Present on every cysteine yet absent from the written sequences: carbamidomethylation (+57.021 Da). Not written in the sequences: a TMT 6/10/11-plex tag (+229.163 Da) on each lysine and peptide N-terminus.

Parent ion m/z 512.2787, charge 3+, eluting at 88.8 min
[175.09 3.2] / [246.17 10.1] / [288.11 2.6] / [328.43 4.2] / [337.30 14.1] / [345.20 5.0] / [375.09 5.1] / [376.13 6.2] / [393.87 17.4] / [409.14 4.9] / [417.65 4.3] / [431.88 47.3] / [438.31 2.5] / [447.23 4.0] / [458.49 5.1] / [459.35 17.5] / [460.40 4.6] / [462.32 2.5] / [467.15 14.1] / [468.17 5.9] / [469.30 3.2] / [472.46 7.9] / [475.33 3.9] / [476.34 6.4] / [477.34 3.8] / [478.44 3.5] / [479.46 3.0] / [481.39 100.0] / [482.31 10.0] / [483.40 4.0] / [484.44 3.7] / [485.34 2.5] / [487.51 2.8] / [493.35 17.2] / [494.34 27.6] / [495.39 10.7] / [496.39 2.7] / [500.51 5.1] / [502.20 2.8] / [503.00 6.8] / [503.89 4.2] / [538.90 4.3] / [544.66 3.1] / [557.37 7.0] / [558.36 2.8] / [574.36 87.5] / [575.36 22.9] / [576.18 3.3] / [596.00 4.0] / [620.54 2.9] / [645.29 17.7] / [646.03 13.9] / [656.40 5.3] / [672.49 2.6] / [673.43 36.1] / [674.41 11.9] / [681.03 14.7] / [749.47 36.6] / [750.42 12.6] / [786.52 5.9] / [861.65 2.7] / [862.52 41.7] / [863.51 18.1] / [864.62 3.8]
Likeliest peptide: WFGELVDNVAR (prob. 99%)
Formula: C68[13C]4H108N17[15N]O19
Share of listed intensity explained: 69%
Cleavages seen: 8 of 10
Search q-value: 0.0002
From protein: DUF2971 domain-containing protein (Synpcc7942_0761, Q31Q76)
Position in protein: 213-223
Taxon: Synechococcus elongatus
Neutral mass: 1533.814 Da
Order not shown by the fragments: W1-G3
Peaks accounted for:
175.09 y1
246.17 y2
345.20 y3
459.35 y4
574.36 y5
673.43 y6
337.30 y6 2+
786.52 y7
393.87 y7 2+
458.49 y8 2+
620.54 b3
749.47 b4
862.52 b5
431.88 b5 2+
481.39 b6 2+
645.29 b9 2+
681.03 b10 2+
460.40 y4 13C
575.36 y5 13C
674.41 y6 13C
750.42 b4 13C
863.51 b5 13C

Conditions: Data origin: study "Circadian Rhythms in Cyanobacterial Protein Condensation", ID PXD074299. The sample analysed here came from Synechococcus elongatus PCC 7942 = FACHB-805. Conditions of this sample: strain: PCC 7942; time: dawn; extract: soluble supernatant fraction. Protein digestion was performed with trypsin. Which instrument and fragmentation? Orbitrap Fusion Lumos and CID. MS2 resolution: low (0.5 m/z tolerance).